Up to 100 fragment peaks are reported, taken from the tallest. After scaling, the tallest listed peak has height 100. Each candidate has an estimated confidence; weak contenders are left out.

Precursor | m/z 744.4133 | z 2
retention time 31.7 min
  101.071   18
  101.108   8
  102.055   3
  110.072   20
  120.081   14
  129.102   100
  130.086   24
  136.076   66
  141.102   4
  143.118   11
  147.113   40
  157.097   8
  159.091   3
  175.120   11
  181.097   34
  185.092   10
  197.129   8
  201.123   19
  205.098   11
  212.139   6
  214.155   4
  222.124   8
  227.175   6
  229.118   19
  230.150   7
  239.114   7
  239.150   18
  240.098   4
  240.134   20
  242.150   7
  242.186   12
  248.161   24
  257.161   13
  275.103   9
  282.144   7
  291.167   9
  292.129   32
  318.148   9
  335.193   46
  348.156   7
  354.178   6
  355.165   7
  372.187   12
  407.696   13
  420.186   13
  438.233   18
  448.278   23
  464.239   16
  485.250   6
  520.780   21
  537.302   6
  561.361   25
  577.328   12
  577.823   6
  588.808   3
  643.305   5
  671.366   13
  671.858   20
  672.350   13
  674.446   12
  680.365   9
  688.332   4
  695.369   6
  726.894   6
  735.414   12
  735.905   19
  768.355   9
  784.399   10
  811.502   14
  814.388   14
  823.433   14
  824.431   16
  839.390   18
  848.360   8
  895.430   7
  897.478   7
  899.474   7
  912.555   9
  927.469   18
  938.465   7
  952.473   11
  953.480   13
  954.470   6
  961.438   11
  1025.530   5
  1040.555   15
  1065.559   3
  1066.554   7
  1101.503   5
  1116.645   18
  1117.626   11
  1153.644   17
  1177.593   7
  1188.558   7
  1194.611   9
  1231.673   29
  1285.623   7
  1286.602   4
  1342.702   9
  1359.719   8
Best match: KQDGFTHILLSTK, probability 0.99
Chemical formula: C67H110N18O20
Calculated mass: 1486.8144 Da
Error: -1.6 ppm
Bonds covered: 11 of 12
Source protein: Chromodomain Y-like protein (CDYL, Q9Y232)
Observed mass: 1486.812 Da
Annotation: {"101.071": "immonium Q", "101.108": "a1", "110.072": "immonium H", "120.081": "immonium F", "129.102": "y1-H2O", "130.086": "y1-NH3", "147.113": "y1", "201.123": "int LS", "205.098": "int GF", "227.175": "int IL", "230.150": "y2-H2O", "239.114": "int TH", "239.150": "b2-H2O", "240.134": "b2-NH3", "248.161": "y2", "257.161": "b2", "335.193": "y3", "354.178": "b3-H2O", "355.165": "b3-NH3", "372.187": "b3", "407.696": "b7++", "448.278": "y4", "464.239": "b8++", "520.780": "b9++", "561.361": "y5", "577.328": "b10++", "671.366": "b12++", "671.858": "y12-NH3++", "674.446": "y6", "680.365": "y12++", "735.414": "prec-H2O++", "735.905": "prec-NH3++", "811.502": "y7", "814.388": "b7", "899.474": "a8", "912.555": "y8", "927.469": "b8", "1040.555": "b9", "1116.645": "y10", "1153.644": "b10", "1231.673": "y11", "1342.702": "y12-NH3", "1359.719": "y12"}

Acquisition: The sample was prepared from Homo sapiens. Fragmented by HCD.